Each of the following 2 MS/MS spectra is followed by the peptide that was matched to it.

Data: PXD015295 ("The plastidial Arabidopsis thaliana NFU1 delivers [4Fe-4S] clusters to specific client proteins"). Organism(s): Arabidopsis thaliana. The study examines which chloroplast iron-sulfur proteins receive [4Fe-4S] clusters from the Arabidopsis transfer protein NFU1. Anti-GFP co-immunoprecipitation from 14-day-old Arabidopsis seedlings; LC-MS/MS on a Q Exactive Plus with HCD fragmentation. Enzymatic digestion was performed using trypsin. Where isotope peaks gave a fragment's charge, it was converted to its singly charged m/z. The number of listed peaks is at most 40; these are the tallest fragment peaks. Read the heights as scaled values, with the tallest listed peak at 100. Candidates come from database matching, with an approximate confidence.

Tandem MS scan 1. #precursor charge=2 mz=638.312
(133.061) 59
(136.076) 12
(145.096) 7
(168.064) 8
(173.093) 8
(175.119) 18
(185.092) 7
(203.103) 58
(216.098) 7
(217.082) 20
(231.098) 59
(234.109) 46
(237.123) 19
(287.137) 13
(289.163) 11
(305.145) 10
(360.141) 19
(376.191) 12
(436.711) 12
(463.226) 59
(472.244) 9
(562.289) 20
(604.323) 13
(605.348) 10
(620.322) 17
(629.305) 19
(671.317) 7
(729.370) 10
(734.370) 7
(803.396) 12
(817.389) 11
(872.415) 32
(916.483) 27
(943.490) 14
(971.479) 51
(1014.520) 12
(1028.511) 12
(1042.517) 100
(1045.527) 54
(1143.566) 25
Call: TEELNREVATN
Confidence: high, 99%
Alternatives: none in contention
Modifications: none | Formula: C51H86N16O22 | Theoretical neutral mass: 1274.6103 Da | Intensity explained: 72%
Assigned peaks:
mz,ion
133.061,y1
145.096,int AT-CO
173.093,int AT
203.103,a2
216.098,y2-H2O
217.082,y2-NH3
231.098,b2
234.109,y2
287.137,y3-H2O
305.145,y3
360.141,b3
436.711,b7^2
629.305,prec-H2O^2
803.396,y7
872.415,b7
916.483,y8
943.490,a8
971.479,b8
1014.520,a9
1042.517,b9
1045.527,y9
1143.566,b10

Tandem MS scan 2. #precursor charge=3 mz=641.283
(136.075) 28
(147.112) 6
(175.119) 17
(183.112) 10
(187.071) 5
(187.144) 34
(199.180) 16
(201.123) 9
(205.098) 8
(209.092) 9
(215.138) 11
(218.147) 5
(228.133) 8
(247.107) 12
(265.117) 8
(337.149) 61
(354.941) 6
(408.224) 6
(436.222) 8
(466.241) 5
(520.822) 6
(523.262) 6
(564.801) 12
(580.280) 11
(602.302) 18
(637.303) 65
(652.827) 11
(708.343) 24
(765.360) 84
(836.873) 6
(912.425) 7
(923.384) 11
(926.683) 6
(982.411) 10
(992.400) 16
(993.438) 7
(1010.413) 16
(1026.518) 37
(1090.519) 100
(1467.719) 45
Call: RFSSC[Carbamidomethyl]GGGGGSFGAGGGFGSR
Confidence: fairly high, 90%
Alternatives: none in contention
Modifications: carbamidomethylation on C5 | Formula: C79H116N28O27S | Theoretical neutral mass: 1920.8285 Da | Intensity explained: 35%
Assigned peaks:
mz,ion
175.119,y1
466.241,y4
523.262,y5
580.280,y6
637.303,y7
708.343,y8
765.360,y9
912.425,y10
923.384,b10
982.411,a11
992.400,b11-H2O
1010.413,b11